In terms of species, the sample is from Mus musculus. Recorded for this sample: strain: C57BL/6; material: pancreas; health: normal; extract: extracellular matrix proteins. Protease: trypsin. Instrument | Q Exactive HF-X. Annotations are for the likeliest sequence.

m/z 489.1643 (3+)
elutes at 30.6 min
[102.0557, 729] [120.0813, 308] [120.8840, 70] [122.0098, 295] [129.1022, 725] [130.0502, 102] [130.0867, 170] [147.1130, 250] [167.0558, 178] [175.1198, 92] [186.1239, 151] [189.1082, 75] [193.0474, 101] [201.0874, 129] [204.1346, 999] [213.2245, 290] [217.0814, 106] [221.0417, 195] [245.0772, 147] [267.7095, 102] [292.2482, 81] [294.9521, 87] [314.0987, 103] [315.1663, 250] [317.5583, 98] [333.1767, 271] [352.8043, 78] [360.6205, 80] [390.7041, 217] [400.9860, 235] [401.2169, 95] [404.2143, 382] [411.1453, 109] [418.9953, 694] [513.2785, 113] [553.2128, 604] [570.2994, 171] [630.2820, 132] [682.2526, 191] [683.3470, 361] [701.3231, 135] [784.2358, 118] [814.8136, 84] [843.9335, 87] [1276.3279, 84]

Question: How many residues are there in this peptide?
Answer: The peptide is 12 residues long.

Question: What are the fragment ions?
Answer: 147.1130 y1 +K | 204.1346 y2 +G | 333.1767 y3 +E | 404.2143 y4 +A | 553.2128 y5 +C[Methylthio] | 682.2526 y6 +E | 784.2358 b6 | 129.1022 y1-H2O | 130.0867 y1-NH3 | 186.1239 y2-H2O | 315.1663 y3-H2O | 102.0557 immonium E

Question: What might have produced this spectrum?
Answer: M[Oxidation]C[Methylthio]KDEDEC[Methylthio]AEGK
Probability correct: 0.99

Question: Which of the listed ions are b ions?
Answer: b6.

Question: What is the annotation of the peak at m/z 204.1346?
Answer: The signal at m/z 204.1346 is annotated y2: the last 2 residues (GK), charge 1+.